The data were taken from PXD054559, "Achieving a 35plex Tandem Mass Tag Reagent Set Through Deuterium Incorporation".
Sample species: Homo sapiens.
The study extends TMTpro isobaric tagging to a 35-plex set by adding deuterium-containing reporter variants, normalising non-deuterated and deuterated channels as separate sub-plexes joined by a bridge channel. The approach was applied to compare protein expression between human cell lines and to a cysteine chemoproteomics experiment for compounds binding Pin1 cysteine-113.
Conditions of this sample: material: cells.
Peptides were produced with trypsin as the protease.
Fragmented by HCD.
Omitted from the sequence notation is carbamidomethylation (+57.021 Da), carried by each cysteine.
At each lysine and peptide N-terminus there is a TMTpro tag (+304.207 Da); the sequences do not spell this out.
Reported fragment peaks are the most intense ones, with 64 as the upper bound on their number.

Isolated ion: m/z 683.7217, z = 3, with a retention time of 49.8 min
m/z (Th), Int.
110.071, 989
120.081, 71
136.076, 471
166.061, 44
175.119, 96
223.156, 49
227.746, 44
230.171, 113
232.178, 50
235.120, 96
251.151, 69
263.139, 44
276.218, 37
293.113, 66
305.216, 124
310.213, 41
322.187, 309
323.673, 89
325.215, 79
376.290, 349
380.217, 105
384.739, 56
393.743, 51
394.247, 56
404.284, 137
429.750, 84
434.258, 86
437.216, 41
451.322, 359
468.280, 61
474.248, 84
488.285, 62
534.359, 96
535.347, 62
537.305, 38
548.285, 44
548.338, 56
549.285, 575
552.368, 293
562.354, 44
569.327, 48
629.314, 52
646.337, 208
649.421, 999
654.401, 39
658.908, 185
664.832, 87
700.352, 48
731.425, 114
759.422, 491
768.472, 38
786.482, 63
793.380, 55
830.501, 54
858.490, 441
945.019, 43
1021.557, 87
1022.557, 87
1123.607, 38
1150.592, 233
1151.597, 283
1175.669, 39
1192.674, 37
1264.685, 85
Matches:
  EDPIVYEIHPTK, secure
Mods: only the fixed ones
Error: -0.3 ppm
From protein: Hepatocyte growth factor receptor (MET, P08581)
Location: 740-751
Taxon: Homo sapiens
Precursor neutral mass: 2048.143 Da
Fragment matches: 451.322 y1 +K, 552.368 y2 +T, 649.421 y3 +P, 325.215 y3^2+, 786.482 y4 +H, 393.743 y4^2+, 434.258 b1 +E, 549.285 b2 +D, 646.337 b3 +P, 759.422 b4 +I, 858.490 b5 +V, 1021.557 b6 +Y, 1150.592 b7 +E, 534.359 y2-H2O, 535.347 y2-NH3, 768.472 y4-H2O, 384.739 y4-H2O^2+, 731.425 a4, 830.501 a5, 223.156 internal IH-CO, 235.120 internal HP, 251.151 internal IH, 263.139 internal VY, 293.113 internal YE, 310.213 internal PIV, 110.071 immonium H, 136.076 immonium Y, 305.216 whole tag, 1022.557 b6 13C, 1151.597 b7 13C